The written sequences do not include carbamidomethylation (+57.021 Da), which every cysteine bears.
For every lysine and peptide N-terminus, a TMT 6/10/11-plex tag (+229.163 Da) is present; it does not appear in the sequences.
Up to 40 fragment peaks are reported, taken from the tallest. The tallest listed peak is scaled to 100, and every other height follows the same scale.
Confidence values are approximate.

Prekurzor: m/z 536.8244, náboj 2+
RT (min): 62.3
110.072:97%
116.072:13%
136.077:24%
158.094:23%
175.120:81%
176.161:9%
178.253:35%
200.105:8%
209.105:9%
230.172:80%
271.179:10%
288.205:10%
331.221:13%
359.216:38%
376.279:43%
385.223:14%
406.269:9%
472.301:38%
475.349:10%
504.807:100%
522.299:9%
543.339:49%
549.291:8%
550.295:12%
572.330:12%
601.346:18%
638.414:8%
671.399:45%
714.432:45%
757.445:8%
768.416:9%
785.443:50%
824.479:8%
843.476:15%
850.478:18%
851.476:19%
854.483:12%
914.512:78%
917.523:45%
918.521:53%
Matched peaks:
mz,ion
175.12,y1 +R
288.21,y2 +L
601.35,y5 +AQN
714.43,y6 +I
359.22,b1 +E
472.30,b2 +I
543.34,b3 +A
671.40,b4 +Q
785.44,b5 +N
158.09,y1-NH3
271.18,y2-NH3
385.22,y3-NH3
768.42,b5-NH3
331.22,a1
757.45,a5
230.17,cleaved tag
Leading candidate: EIAQNLR
Chance of being right: 0.99
Modifications: only the fixed ones | Elemental formula: C43[13C]4H82N13[15N]O14 | Calculated monoisotopic mass: 1071.6239 Da | Error: +9.6 ppm | Explained intensity: 45% | Backbone bonds with an ion: 6 of 6 | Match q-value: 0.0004 | Taxon: Desulfitobacterium hafniense | Stretches of unproven order: none

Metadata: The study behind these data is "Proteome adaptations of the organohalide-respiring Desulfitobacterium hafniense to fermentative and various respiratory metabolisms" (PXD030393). The sample was taken from Desulfitobacterium hafniense DCB-2. Cleaved with trypsin. Acquisition: HCD on Orbitrap Fusion Lumos.